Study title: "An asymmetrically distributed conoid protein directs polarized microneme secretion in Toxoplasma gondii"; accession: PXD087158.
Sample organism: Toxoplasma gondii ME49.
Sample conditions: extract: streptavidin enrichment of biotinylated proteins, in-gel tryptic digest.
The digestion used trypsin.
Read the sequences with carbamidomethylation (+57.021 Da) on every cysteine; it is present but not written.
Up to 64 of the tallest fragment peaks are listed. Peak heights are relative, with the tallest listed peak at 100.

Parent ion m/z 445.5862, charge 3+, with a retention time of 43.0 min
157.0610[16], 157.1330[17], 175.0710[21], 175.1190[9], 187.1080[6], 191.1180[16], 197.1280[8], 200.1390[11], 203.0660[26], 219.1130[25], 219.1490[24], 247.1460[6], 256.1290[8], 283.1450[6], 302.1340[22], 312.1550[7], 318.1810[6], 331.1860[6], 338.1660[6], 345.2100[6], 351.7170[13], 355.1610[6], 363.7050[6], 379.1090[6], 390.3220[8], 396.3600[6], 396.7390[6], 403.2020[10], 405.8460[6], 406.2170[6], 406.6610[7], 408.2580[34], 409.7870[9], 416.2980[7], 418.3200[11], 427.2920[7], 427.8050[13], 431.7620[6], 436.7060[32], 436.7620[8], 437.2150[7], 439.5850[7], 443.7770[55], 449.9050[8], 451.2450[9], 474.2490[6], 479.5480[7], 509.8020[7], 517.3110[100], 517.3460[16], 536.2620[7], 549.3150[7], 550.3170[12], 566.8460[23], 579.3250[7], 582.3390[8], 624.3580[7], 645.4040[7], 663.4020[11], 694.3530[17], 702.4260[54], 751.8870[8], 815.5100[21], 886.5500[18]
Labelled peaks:
175.1190,y1
416.2980,y3
517.3460,y4
645.4040,y5
702.4260,y6
351.7170,y6++
815.5100,y7
408.2580,y7++
886.5500,y8
443.7770,y8++
517.3110,y9++
345.2100,y9+++
566.8460,y10++
624.3580,y11++
203.0660,b2
302.1340,b3
200.1390,y3-NH3++
175.0710,a2
439.5850,parent-H2O+++
191.1180,int. FA-CO
219.1130,int. FA
219.1490,int. VF-CO
247.1460,int. VF
318.1810,int. VFA
Leading candidate: SDVFALGQTLKR
Estimated probability: 99%
Next best: n/a
Modifications: none; Formula: C59H99N17O18; Explained intensity: 60%; Backbone bonds with an ion: 10 of 11; Species: Toxoplasma gondii; Observed mass: 1333.737 Da; Residues whose order the peaks leave open: L10-K11